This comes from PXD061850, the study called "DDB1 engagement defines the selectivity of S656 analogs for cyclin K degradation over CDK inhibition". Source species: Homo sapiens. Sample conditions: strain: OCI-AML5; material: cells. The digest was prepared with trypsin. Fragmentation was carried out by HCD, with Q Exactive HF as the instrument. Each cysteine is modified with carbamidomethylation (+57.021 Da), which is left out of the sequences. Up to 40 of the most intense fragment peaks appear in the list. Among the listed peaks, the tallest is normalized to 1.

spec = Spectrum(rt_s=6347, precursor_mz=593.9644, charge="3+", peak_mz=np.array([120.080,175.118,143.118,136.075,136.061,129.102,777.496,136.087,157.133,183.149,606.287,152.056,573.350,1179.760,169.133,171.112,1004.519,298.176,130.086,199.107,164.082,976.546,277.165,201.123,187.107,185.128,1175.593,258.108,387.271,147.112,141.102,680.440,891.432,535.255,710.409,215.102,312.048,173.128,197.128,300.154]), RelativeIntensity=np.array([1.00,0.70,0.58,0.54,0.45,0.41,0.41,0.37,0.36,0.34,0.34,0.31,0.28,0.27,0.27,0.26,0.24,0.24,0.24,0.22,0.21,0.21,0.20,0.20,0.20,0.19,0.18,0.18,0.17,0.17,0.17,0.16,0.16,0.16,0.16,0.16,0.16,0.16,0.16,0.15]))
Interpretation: (+26)-HLEEAFTSEHWLVR
Probability: 0.80
Not ruled out: none found
Measured neutral mass: 1778.871 Da
Explained peaks: imm F at 120.080 | a1 at 136.087 | b1 at 164.082 | y1 at 175.118 | b2 at 277.165 | y3 at 387.271 | b4 at 535.255 | y4 at 573.350 | b5 at 606.287 | y5 at 710.409